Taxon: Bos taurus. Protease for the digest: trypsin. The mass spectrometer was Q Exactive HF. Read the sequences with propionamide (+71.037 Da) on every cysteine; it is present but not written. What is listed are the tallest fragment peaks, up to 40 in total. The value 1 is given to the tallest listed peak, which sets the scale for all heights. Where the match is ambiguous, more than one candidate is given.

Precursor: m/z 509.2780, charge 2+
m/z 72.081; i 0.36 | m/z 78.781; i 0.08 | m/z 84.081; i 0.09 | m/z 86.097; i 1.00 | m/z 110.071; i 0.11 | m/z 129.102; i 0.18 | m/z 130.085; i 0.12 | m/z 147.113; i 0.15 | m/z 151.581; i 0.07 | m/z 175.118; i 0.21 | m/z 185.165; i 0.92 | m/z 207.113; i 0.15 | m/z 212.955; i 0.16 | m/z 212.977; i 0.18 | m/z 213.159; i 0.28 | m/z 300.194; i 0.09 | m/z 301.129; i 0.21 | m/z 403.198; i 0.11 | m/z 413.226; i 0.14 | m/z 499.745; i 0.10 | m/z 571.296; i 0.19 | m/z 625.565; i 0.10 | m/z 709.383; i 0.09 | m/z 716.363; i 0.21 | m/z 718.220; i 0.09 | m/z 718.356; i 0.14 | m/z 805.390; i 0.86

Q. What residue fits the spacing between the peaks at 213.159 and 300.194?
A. A gap of 87.035 fits serine (S), residue mass 87.032.

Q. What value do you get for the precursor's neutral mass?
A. Neutral mass: 1016.541 Da; formula: (m/z − 1.00728) × 2.

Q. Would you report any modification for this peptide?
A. The answer is no.

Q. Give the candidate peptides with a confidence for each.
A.
1. LVSFSATHR | very strong, 98%

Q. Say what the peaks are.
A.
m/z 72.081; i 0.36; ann imm(V) | m/z 78.781; i 0.08; ann ? | m/z 84.081; i 0.09; ann ? | m/z 86.097; i 1.00; ann imm(L/I) | m/z 110.071; i 0.11; ann imm(H) | m/z 129.102; i 0.18; ann ? | m/z 130.085; i 0.12; ann ? | m/z 147.113; i 0.15; ann ? | m/z 151.581; i 0.07; ann ? | m/z 175.118; i 0.21; ann y1 | m/z 185.165; i 0.92; ann a2 | m/z 207.113; i 0.15; ann ? | m/z 212.955; i 0.16; ann ? | m/z 212.977; i 0.18; ann ? | m/z 213.159; i 0.28; ann b2 | m/z 300.194; i 0.09; ann b3 | m/z 301.129; i 0.21; ann ? | m/z 403.198; i 0.11; ann y7^2 | m/z 413.226; i 0.14; ann y3 | m/z 499.745; i 0.10; ann ? | m/z 571.296; i 0.19; ann y5 | m/z 625.565; i 0.10; ann ? | m/z 709.383; i 0.09; ann ? | m/z 716.363; i 0.21; ann ? | m/z 718.220; i 0.09; ann ? | m/z 718.356; i 0.14; ann y6 | m/z 805.390; i 0.86; ann y7

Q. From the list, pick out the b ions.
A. b2 and b3.